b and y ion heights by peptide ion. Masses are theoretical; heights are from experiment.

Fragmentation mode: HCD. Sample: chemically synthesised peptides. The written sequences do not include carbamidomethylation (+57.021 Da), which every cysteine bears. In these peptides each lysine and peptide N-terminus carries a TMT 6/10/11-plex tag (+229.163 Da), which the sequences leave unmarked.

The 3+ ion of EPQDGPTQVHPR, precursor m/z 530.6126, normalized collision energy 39
175.12,26 "y1+"
205.12,11 "y3++"
254.65,2 "y4++"
272.17,95 "y2+"
359.21,100 "b1+"
369.21,4 "y6++"
409.23,59 "y3+"
417.73,17 "y7++"
446.24,11 "y8++"
456.27,13 "b2+"
508.30,53 "y4+"
584.32,38 "b3+"
616.31,1 "y11++"
636.36,45 "y5+"
699.35,58 "b4+"
737.41,45 "y6+"
756.37,66 "b5+"
834.46,24 "y7+"
891.48,13 "y8+"
954.47,3 "b7+"
1006.51,8 "y9+"
1082.53,4 "b8+"
1181.60,2 "b9+"

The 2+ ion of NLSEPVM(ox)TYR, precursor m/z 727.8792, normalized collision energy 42
175.12,53 "y1+"
338.18,37 "y2+"
344.21,79 "b1+"
439.23,15 "y3+"
457.30,38 "b2+"
544.33,36 "b3+"
673.37,100 "b4+"
770.42,13 "b5+"
782.39,2 "y6+"
869.49,15 "b6+"

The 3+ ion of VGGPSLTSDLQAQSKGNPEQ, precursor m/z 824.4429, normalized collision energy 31
147.08,24 "y1+"
276.12,6 "y2+"
329.24,10 "b1+"
373.17,88 "y3+"
386.26,4 "b2+"
443.28,9 "b3+"
487.21,3 "y4+"
494.77,1 "y7++"
540.33,1 "b4+"
544.24,4 "y5+"
558.80,2 "y8++"
594.31,2 "y9++"
627.37,17 "b5+"
658.34,2 "y10++"
740.45,40 "b6+"
841.50,15 "b7+"
901.49,9 "y6+"
928.53,6 "b8+"
964.55,30 "b15++"
988.53,22 "y7+"
993.06,13 "b16++"
1043.56,55 "b9+"
1050.08,100 "b17++"
1116.58,13 "y8+"
1156.64,14 "b10+"
1163.13,8 "b19++"
1187.62,16 "y9+"
1284.70,9 "b11+"
1315.68,5 "y10+"
1355.74,4 "b12+"
1483.80,2 "b13+"
1570.83,1 "b14+"

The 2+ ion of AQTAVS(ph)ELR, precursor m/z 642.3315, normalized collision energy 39
175.12,95 "y1+"
288.20,100 "y2+"
301.21,35 "b1+"
417.25,5 "y3+"
429.27,25 "b2+"
530.31,28 "b3+"
601.35,41 "b4+"
700.42,10 "b5+"

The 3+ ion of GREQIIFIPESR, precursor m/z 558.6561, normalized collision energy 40
175.12,38 "y1+"
222.15,10 "b2++"
244.63,6 "y4++"
262.15,100 "y2+"
286.67,11 "b3++"
287.19,1 "b1+"
350.70,23 "b4++"
391.19,4 "y3+"
407.24,22 "b5++"
443.29,2 "b2+"
463.78,48 "b6++"
488.25,53 "y4+"
537.32,73 "b7++"
572.34,15 "b3+"
593.86,22 "b8++"
601.33,14 "y5+"
642.39,3 "b9++"
700.39,5 "b4+"
706.91,6 "b10++"
748.40,38 "y6+"
750.42,7 "b11++"
813.48,9 "b5+"
861.48,21 "y7+"
926.56,11 "b6+"
974.57,6 "y8+"
1073.63,16 "b7+"
1102.63,4 "y9+"
1186.71,3 "b8+"
1231.67,3 "y10+"

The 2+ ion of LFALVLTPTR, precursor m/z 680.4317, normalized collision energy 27
175.12,28 "y1+"
343.25,80 "b1+"
373.22,21 "y3+"
474.27,18 "y4+"
490.32,31 "b2+"
561.36,27 "b3+"
587.35,22 "y5+"
674.44,29 "b4+"
686.42,23 "y6+"
773.51,39 "b5+"
799.50,21 "y7+"
870.54,37 "y8+"
886.60,37 "b6+"
987.64,52 "b7+"
1017.61,100 "y9+"
1185.74,14 "b9+"

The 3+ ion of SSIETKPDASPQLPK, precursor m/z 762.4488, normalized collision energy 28
317.20,5 "b1+"
376.28,2 "y1+"
404.23,3 "b2+"
406.27,5 "y5++"
473.33,34 "y2+"
517.32,2 "b3+"
552.84,23 "b6++"
586.41,5 "y3+"
591.34,2 "y9++"
646.36,5 "b4+"
658.88,100 "b8++"
694.40,10 "b9++"
737.91,39 "b10++"
747.41,2 "b5+"
769.97,2 "y10++"
811.52,20 "y5+"
820.49,5 "y11++"
850.47,10 "b12++"
885.01,3 "y12++"
898.56,4 "y6+"
907.01,17 "b13++"
941.56,1 "y13++"
969.59,24 "y7+"
985.07,2 "y14++"
1104.67,1 "b6+"
1181.67,6 "y9+"

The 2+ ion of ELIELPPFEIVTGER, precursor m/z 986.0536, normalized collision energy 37
175.12,16 "y1+"
304.16,1 "y2+"
359.21,56 "b1+"
361.18,4 "y3+"
462.23,6 "y4+"
472.30,57 "b2+"
561.30,5 "y5+"
572.80,5 "y10++"
585.38,37 "b3+"
674.38,14 "y6+"
714.42,100 "b4+"
803.43,3 "y7+"
827.51,54 "b5+"
924.56,2 "b6+"
950.49,2 "y8+"
1047.55,13 "y9+"
1144.60,78 "y10+"
1257.68,18 "y11+"
1297.72,3 "b9+"
1386.73,17 "y12+"
1499.81,11 "y13+"
1612.89,9 "y14+"

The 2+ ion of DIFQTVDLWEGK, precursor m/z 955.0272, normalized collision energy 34
345.20,100 "b1+"
376.28,45 "y1+"
433.30,83 "y2+"
458.28,67 "b2+"
562.34,43 "y3+"
605.35,50 "b3+"
733.41,48 "b4+"
748.42,52 "y4+"
834.46,33 "b5+"
861.50,69 "y5+"
933.52,23 "b6+"
976.53,40 "y6+"
1048.55,84 "b7+"
1075.60,23 "y7+"
1161.64,28 "b8+"
1176.65,30 "y8+"
1304.70,13 "y9+"
1451.77,17 "y10+"
1476.76,17 "b10+"

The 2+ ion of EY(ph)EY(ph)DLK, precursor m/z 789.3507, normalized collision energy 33
359.21,32 "b1+"
376.28,50 "y1+"
489.36,100 "y2+"
602.24,15 "b2+"
604.39,9 "y3+"
731.29,9 "b3+"
847.42,7 "y4+"
974.31,7 "b4+"
976.46,5 "y5+"
1089.34,55 "b5+"
1202.43,11 "b6+"
1219.49,14 "y6+"

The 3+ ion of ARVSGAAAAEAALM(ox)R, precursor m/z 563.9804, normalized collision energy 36
175.12,44 "y1+"
229.16,13 "b2++"
301.21,2 "b1+"
322.15,2 "y2+"
322.21,5 "b4++"
350.72,6 "b5++"
386.24,13 "b6++"
421.76,31 "b7++"
435.24,3 "y3+"
457.27,46 "b8++"
492.79,43 "b9++"
506.28,6 "y4+"
557.31,100 "b10++"
577.31,10 "y5+"
592.83,78 "b11++"
628.35,56 "b12++"
684.89,6 "b13++"
700.43,2 "b5+"
706.36,5 "y6+"
758.41,2 "b14++"
771.47,4 "b6+"
777.39,4 "y7+"
842.50,7 "b7+"
848.43,2 "y8+"
913.54,5 "b8+"
984.58,5 "b9+"
1113.62,2 "b10+"
1184.66,1 "b11+"
1255.70,1 "b12+"